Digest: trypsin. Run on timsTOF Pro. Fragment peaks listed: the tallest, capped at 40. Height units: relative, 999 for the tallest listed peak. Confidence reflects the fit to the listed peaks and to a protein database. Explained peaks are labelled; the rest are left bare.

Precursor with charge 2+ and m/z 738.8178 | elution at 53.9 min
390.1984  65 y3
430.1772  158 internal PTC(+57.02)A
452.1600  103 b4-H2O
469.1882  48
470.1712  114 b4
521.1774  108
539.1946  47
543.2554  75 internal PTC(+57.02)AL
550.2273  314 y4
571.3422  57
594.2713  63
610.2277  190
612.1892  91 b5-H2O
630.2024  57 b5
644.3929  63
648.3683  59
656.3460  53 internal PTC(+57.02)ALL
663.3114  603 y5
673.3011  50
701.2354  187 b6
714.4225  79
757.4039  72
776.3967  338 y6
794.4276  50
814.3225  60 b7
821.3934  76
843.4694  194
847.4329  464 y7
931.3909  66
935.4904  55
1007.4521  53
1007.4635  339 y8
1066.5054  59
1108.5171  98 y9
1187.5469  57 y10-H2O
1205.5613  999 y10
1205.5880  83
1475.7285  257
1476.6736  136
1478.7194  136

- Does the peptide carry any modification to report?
  Yes, the peptide carries cyclisation to pyroglutamate on the N-terminus, carbamidomethylation on C2, carbamidomethylation on C5 and carbamidomethylation on C9.

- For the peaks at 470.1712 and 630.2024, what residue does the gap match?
  The spacing of 160.0312 matches cysteine (C) with carbamidomethylation, whose residue mass is 160.0306.

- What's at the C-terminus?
  K (lysine).

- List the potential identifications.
  1. (-17.03)-QC(+57.02)PTC(+57.02)ALLC(+57.02)DQK - 99%

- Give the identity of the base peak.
  m/z 1205.5613 is y10: the last 10 residues (PTCALLCDQK), charge 1+.

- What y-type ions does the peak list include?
  y3, y4, y5, y6, y7, y8, y9 and y10.

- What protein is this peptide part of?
  Low-density lipoprotein receptor-related protein 2-like isoform X1 (LOC113079526, A0A6P6NGL9, Carassius auratus), residues 2072 to 2083 (not unique: other genes encoding it, 4).

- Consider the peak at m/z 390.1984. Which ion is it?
  The ion y3 gives the peak at m/z 390.1984; it corresponds to the last 3 residues (DQK), charge 1+.